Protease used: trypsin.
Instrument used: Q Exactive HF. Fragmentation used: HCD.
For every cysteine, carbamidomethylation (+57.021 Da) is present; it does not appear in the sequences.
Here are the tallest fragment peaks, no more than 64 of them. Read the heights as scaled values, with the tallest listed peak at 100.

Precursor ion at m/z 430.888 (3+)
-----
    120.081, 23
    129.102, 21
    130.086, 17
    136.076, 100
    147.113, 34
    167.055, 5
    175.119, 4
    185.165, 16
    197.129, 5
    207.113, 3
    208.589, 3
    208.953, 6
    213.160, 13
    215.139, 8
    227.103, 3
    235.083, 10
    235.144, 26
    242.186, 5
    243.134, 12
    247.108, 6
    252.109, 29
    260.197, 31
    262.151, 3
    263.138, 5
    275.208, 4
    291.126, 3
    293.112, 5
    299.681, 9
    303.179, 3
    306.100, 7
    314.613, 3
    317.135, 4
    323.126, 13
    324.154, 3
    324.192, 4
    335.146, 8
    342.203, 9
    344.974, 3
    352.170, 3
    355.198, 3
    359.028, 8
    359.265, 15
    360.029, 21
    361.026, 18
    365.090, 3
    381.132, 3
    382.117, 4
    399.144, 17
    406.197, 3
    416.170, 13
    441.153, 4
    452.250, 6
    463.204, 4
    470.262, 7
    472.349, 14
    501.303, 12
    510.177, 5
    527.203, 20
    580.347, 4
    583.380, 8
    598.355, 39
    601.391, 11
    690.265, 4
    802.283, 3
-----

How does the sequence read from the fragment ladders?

The precursor's neutral mass is 1289.642 Da, given m/z 430.888 and charge 3+.

The y ions, taken from the C-terminus, build up from water plus a proton (19.018):
y1 147.113: +128.095 = K
y2 260.197: +113.084 = L/I
y3 359.265: +99.068 = V
y4 472.349: +113.084 = L/I
y5 601.391: +129.042 = E
Last y ion to MH+: 689.26 = a gap, not read here

Take a proton (1.007) as the start and read the b series from the N-terminus:
b2 252.109: +251.102 = possibly H + N (order not shown)
b3 399.144: +147.035 = M(+15.99)
b4 527.203: +128.059 = Q
b5 690.265: +163.062 = Y

The steps fix [251.102]M[Oxidation]QYELVLK, where a mass stands for residues that they leave open. I and L are not distinguished.

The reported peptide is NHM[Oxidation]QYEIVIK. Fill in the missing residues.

251.102: NH, 251.102 by calculation
Whole peptide: calculated 1289.644 Da, measured 1289.642.

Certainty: firm, 99%
Peaks accounted for:
129.102 → y1-H2O
130.086 → y1-NH3
136.076 → immonium Y
147.113 → y1
185.165 → int IV-CO
213.160 → int IV
215.139 → int EI-CO
235.083 → b2-NH3
242.186 → y2-H2O
243.134 → int EI
252.109 → b2
260.197 → y2
293.112 → int YE
324.192 → int EIV-H2O
335.146 → b3-CH4SO
342.203 → int EIV
359.265 → y3
381.132 → b3-H2O
382.117 → b3-NH3
399.144 → b3
406.197 → int YEI
463.204 → b4-CH4SO
472.349 → y4
510.177 → b4-NH3
527.203 → b4
583.380 → y5-H2O
601.391 → y5
690.265 → b5
802.283 → b6-NH3